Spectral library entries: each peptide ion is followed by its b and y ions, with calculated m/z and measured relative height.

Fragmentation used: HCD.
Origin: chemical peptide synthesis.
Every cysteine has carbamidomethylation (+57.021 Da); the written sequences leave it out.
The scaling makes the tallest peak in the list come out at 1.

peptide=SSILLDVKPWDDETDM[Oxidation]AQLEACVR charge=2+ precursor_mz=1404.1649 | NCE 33
mass=175.119;height=0.327 [y1]
mass=274.187;height=0.101 [y2]
mass=288.155;height=1.000 [b3]
mass=401.239;height=0.945 [b4]
mass=514.324;height=0.202 [b5]
mass=629.350;height=0.498 [b6]

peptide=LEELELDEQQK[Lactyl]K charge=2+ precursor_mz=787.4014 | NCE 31
mass=147.113;height=0.459 [y1]
mass=243.134;height=1.000 [b2]
mass=347.229;height=0.262 [y2]
mass=372.177;height=0.656 [b3]
mass=424.211;height=0.004 [y6²⁺]
mass=475.287;height=0.104 [y3]
mass=480.753;height=0.018 [y7²⁺]
mass=485.261;height=0.252 [b4]
mass=603.346;height=0.122 [y4]
mass=614.303;height=0.086 [b5]
mass=714.349;height=0.009 [b11²⁺]
mass=730.859;height=0.004 [y11²⁺]
mass=732.389;height=0.133 [y5]
mass=842.414;height=0.008 [b7]
mass=847.416;height=0.281 [y6]
mass=960.500;height=0.308 [y7]
mass=971.457;height=0.009 [b8]
mass=1089.542;height=0.339 [y8]
mass=1202.626;height=0.124 [y9]
mass=1331.669;height=0.167 [y10]
mass=1427.690;height=0.005 [b11]

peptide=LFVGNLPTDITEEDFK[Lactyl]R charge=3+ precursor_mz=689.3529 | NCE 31
mass=175.119;height=1.000 [y1]
mass=261.160;height=0.392 [b2]
mass=360.228;height=0.073 [b3]
mass=375.235;height=0.166 [y2]
mass=417.250;height=0.022 [b4]
mass=522.303;height=0.381 [y3]
mass=531.293;height=0.361 [b5]
mass=637.330;height=0.295 [y4]
mass=644.377;height=0.385 [b6]
mass=711.841;height=0.253 [y11²⁺]
mass=766.373;height=0.596 [y5]
mass=895.416;height=0.895 [y6]
mass=957.504;height=0.353 [b9]
mass=976.984;height=0.032 [y16²⁺]
mass=996.463;height=0.471 [y7]
mass=1325.622;height=0.081 [y10]
mass=1422.675;height=0.072 [y11]

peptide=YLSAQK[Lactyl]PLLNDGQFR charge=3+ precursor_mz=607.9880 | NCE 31
mass=175.119;height=0.361 [y1]
mass=322.187;height=0.097 [y2]
mass=364.187;height=0.224 [b3]
mass=368.672;height=0.029 [y6²⁺]
mass=430.729;height=0.130 [b7²⁺]
mass=450.246;height=0.030 [y3]
mass=481.756;height=0.042 [y8²⁺]
mass=507.267;height=0.621 [y4]
mass=543.813;height=0.025 [b9²⁺]
mass=563.282;height=0.114 [b5]
mass=622.294;height=0.148 [y5]
mass=630.341;height=0.149 [y10²⁺]
mass=736.337;height=1.000 [y6]
mass=763.398;height=0.274 [b6]
mass=849.421;height=0.385 [y7]
mass=860.451;height=0.026 [b7]
mass=962.505;height=0.222 [y8]
mass=973.535;height=0.144 [b8]
mass=1059.558;height=0.583 [y9]
mass=1086.619;height=0.022 [b9]
mass=1259.674;height=0.072 [y10]

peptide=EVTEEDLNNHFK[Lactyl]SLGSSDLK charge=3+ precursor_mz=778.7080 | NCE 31
mass=147.113;height=0.698 [y1]
mass=229.118;height=0.725 [b2]
mass=260.197;height=1.000 [y2]
mass=330.166;height=0.161 [b3]
mass=375.224;height=0.117 [y3]
mass=459.209;height=0.083 [b4]
mass=462.256;height=0.241 [y4]
mass=503.774;height=0.020 [y9²⁺]
mass=549.288;height=0.111 [y5]
mass=577.309;height=0.051 [y10²⁺]
mass=588.251;height=0.026 [b5]
mass=606.309;height=0.578 [y6]
mass=645.838;height=0.263 [y11²⁺]
mass=664.791;height=0.008 [b11²⁺]
mass=702.859;height=0.153 [y12²⁺]
mass=703.278;height=0.006 [b6]
mass=719.393;height=0.158 [y7]
mass=759.881;height=0.396 [y13²⁺]
mass=806.425;height=0.388 [y8]
mass=808.365;height=0.031 [b13²⁺]
mass=816.423;height=0.348 [y14²⁺]
mass=873.936;height=0.505 [y15²⁺]
mass=938.458;height=0.521 [y16²⁺]
mass=980.450;height=0.060 [b17²⁺]
mass=1002.979;height=0.481 [y17²⁺]
mass=1006.542;height=0.201 [y9]
mass=1053.503;height=0.778 [y18²⁺]
mass=1153.610;height=0.261 [y10]
mass=1181.507;height=0.025 [b10]
mass=1290.669;height=0.069 [y11]
mass=1404.712;height=0.124 [y12]
mass=1518.755;height=0.025 [y13]
mass=1959.893;height=0.014 [b17]

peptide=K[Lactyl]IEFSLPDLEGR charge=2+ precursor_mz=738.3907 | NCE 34
mass=175.119;height=0.069 [y1]
mass=232.140;height=0.126 [y2]
mass=314.207;height=0.264 [b2]
mass=343.677;height=0.016 [y6²⁺]
mass=361.183;height=0.039 [y3]
mass=443.250;height=0.210 [b3]
mass=444.247;height=0.043 [b7²⁺]
mass=474.267;height=0.260 [y4]
mass=589.294;height=0.031 [y5]
mass=590.318;height=0.026 [b4]
mass=677.350;height=0.017 [b5]
mass=686.347;height=0.566 [y6]
mass=799.431;height=0.145 [y7]
mass=886.463;height=0.411 [y8]
mass=1033.531;height=0.502 [y9]
mass=1162.574;height=1.000 [y10]
mass=1275.658;height=0.137 [y11]

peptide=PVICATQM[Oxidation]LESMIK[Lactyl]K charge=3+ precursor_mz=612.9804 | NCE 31
mass=147.113;height=0.802 [y1]
mass=197.128;height=0.688 [b2]
mass=310.213;height=0.189 [b3]
mass=347.229;height=1.000 [y2]
mass=404.218;height=0.010 [y6²⁺]
mass=460.313;height=0.359 [y3]
mass=534.277;height=0.038 [y8²⁺]
mass=591.353;height=0.296 [y4]
mass=598.307;height=0.040 [y9²⁺]
mass=642.328;height=0.040 [b6]
mass=678.385;height=0.701 [y5]
mass=684.349;height=0.138 [y11²⁺]
mass=807.428;height=0.562 [y6]
mass=820.906;height=0.013 [y13²⁺]
mass=920.512;height=0.365 [y7]
mass=1030.506;height=0.028 [b9]
mass=1067.547;height=0.097 [y8]
mass=1195.606;height=0.058 [y9]
mass=1367.691;height=0.018 [y11]

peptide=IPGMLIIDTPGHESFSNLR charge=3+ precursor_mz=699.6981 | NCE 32
mass=175.119;height=0.226 [y1]
mass=211.144;height=0.210 [b2]
mass=268.166;height=0.206 [b3]
mass=288.203;height=0.044 [y2]
mass=399.206;height=1.000 [b4]
mass=402.246;height=0.052 [y3]
mass=489.278;height=0.154 [y4]
mass=495.244;height=0.346 [y8²⁺]
mass=512.290;height=0.562 [b5]
mass=523.754;height=0.139 [y9²⁺]
mass=572.281;height=0.934 [y10²⁺]
mass=622.805;height=0.788 [y11²⁺]
mass=625.374;height=0.194 [b6]
mass=636.346;height=0.173 [y5]
mass=680.318;height=0.354 [y12²⁺]
mass=687.858;height=0.022 [b13²⁺]
mass=723.378;height=0.584 [y6]
mass=736.860;height=0.757 [y13²⁺]
mass=738.458;height=0.051 [b7]
mass=793.402;height=0.673 [y14²⁺]
mass=804.908;height=0.005 [b15²⁺]
mass=849.944;height=0.374 [y15²⁺]
mass=852.421;height=0.487 [y7]
mass=853.485;height=0.095 [b8]
mass=915.464;height=0.117 [y16²⁺]
mass=943.975;height=0.397 [y17²⁺]
mass=954.533;height=0.010 [b9]
mass=961.988;height=0.001 [b18²⁺]
mass=989.480;height=0.111 [y8]
mass=992.501;height=0.154 [y18²⁺]
mass=1046.501;height=0.215 [y9]
mass=1051.586;height=0.001 [b10]
mass=1108.607;height=0.046 [b11]
mass=1143.554;height=0.734 [y10]
mass=1244.602;height=0.219 [y11]
mass=1359.629;height=0.269 [y12]
mass=1472.713;height=0.179 [y13]
mass=1585.797;height=0.041 [y14]
mass=1695.841;height=0.004 [b16]

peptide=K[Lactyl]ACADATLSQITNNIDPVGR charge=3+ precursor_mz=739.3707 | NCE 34
mass=175.119;height=0.117 [y1]
mass=232.140;height=0.149 [y2]
mass=272.160;height=0.108 [b2]
mass=428.262;height=1.000 [y4]
mass=543.289;height=0.268 [y5]
mass=656.373;height=0.137 [y6]
mass=666.827;height=0.026 [b12²⁺]
mass=770.416;height=0.198 [y7]
mass=884.458;height=0.205 [y8]
mass=972.976;height=0.027 [y18²⁺]
mass=985.506;height=0.584 [y9]
mass=1098.590;height=0.172 [y10]
mass=1231.599;height=0.026 [b11]
mass=1313.681;height=0.057 [y12]

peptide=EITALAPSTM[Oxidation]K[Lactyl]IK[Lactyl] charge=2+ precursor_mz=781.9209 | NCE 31
mass=243.134;height=0.268 [b2]
mass=344.182;height=0.145 [b3]
mass=415.219;height=0.304 [b4]
mass=482.755;height=0.062 [y7²⁺]
mass=518.273;height=0.109 [y8²⁺]
mass=528.303;height=0.113 [b5]
mass=532.334;height=0.088 [y3]
mass=599.340;height=0.088 [b6]
mass=672.858;height=0.005 [b12²⁺]
mass=679.370;height=0.046 [y4]
mass=696.393;height=0.034 [b7]
mass=717.400;height=0.021 [y12²⁺]
mass=780.417;height=0.010 [y5]
mass=884.472;height=0.031 [b9]
mass=964.502;height=1.000 [y7]
mass=1031.508;height=0.050 [b10]
mass=1035.539;height=0.523 [y8]
mass=1148.623;height=0.132 [y9]
mass=1219.660;height=0.067 [y10]
mass=1320.708;height=0.024 [y11]
mass=1344.708;height=0.010 [b12]

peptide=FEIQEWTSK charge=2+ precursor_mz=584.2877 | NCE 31
mass=147.113;height=0.187 [y1]
mass=234.145;height=0.189 [y2]
mass=277.118;height=1.000 [b2]
mass=335.193;height=0.224 [y3]
mass=389.690;height=0.037 [y6²⁺]
mass=390.202;height=0.066 [b3]
mass=521.272;height=0.212 [y4]
mass=647.304;height=0.031 [b5]
mass=650.314;height=0.333 [y5]
mass=778.373;height=0.392 [y6]
mass=891.457;height=0.674 [y7]
mass=1020.500;height=0.147 [y8]